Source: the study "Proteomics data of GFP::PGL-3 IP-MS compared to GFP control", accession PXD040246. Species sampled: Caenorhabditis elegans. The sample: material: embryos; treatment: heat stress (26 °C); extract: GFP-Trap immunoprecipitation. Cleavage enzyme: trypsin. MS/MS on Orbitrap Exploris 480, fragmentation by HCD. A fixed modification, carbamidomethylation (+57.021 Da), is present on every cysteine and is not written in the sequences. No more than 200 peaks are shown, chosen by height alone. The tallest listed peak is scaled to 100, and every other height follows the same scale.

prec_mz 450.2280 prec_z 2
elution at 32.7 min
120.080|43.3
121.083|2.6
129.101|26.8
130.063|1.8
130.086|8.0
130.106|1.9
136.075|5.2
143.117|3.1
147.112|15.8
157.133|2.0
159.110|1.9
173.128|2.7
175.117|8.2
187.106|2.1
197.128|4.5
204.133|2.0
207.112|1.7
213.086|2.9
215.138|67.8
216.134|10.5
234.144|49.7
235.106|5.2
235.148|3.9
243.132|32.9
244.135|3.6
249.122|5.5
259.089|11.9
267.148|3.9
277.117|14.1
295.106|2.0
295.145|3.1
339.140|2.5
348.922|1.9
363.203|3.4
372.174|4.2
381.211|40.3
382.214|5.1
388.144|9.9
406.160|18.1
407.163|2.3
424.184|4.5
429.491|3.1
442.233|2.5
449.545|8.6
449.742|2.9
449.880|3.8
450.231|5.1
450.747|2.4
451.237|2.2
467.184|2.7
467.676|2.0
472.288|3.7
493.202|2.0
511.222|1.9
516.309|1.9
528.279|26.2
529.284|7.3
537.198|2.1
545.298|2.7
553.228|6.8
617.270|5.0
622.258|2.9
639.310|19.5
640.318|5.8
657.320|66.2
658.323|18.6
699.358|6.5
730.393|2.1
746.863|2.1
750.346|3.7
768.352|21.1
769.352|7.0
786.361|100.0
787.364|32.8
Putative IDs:
1) IEEFFSK - confident, 99%
PTMs: none | Molecular formula: C43H62N8O13 | Explained intensity: 85% | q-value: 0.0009 | Taxon: Caenorhabditis elegans | Observed mass: 898.441 Da | Stretches of unproven order: none
Interpreted peaks: 120.080 (Imm-F) | 121.083 (Imm-F iso1) | 129.101 (y1-18) | 130.086 (y1-17) | 130.106 (y1-18 iso1) | 147.112 (y1) | 207.112 (int. FS-28) | 215.138 (a2) | 216.134 (y2-18) | 234.144 (y2) | 235.106 (int. FS) | 235.148 (y2 iso1) | 243.132 (b2) | 244.135 (b2 iso1) | 249.122 (int. EF-28) | 259.089 (int. EE) | 267.148 (int. FF-28) | 277.117 (int. EF) | 295.145 (int. FF) | 363.203 (y3-18) | 372.174 (b3) | 381.211 (y3) | 382.214 (y3 iso1) | 406.160 (int. EEF) | 407.163 (int. EEF iso1) | 424.184 (int. EFF) | 528.279 (y4) | 529.284 (y4 iso1) | 553.228 (int. EEFF) | 639.310 (y5-18) | 640.318 (y5-18 iso1) | 657.320 (y5) | 658.323 (y5 iso1) | 768.352 (y6-18) | 769.352 (y6-18 iso1) | 786.361 (y6) | 787.364 (y6 iso1)